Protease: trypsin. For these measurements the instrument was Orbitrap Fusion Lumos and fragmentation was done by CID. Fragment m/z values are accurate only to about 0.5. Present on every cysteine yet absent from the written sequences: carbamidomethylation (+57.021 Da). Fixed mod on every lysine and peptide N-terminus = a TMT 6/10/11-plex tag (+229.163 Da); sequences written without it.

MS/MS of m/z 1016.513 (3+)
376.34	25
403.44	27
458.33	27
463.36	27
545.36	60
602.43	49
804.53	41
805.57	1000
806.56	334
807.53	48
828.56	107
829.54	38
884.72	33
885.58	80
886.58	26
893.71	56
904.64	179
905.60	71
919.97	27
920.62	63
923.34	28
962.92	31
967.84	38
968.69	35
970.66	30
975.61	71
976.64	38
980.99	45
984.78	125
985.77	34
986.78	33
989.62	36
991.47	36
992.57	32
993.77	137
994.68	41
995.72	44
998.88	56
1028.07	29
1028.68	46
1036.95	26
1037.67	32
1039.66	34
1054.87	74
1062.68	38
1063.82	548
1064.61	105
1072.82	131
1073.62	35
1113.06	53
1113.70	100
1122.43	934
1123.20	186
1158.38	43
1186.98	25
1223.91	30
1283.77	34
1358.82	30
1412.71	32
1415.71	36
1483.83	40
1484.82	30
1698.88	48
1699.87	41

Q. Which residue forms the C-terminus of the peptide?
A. Lysine (K).

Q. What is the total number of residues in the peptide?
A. It has 27 residues.

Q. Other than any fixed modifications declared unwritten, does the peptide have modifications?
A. No, none to report.

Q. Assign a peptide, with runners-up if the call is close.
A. DLSGPEGPGPFEASQSAESAVPASSSK
Certainty: very strong, 99%

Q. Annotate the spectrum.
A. y1+ at 376.34 | y2+ at 463.36 | y6+ at 805.57 | y6++ at 403.44 | y7+ at 904.64 | y8+ at 975.61 | y9+ at 1062.68 | y23++ at 1223.91 | b2+ at 458.33 | b3+ at 545.36 | b4+ at 602.43 | b6+ at 828.56 | b7+ at 885.58 | b9+ at 1039.66 | b11+ at 1283.77 | b12+ at 1412.71 | b13+ at 1483.83 | b15+ at 1698.88 | b16++ at 893.71 | b18++ at 993.77 | b20++ at 1072.82 | b21++ at 1122.43 | b18-H2O++ at 984.78 | b19-H2O++ at 1028.07 | b20-H2O++ at 1063.82 | y6+ isotope at 806.56 | b6+ isotope at 829.54 | y7+ isotope at 905.60 | y8+ isotope at 976.64 | b13+ isotope at 1484.82 | b15+ isotope at 1699.87

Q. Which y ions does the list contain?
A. y1, y2, y6, y7, y8, y9 and y23.

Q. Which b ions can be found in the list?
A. b2, b3, b4, b6, b7, b9, b11, b12, b13, b15, b16, b18, b20 and b21.

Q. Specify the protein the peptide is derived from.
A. Microtubule-associated protein 1A (Map1a, Q9QYR6), residues 773 to 799.

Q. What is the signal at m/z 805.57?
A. m/z 805.57 is identified as y6+, representing the last 6 residues (PASSSK), charge 1+.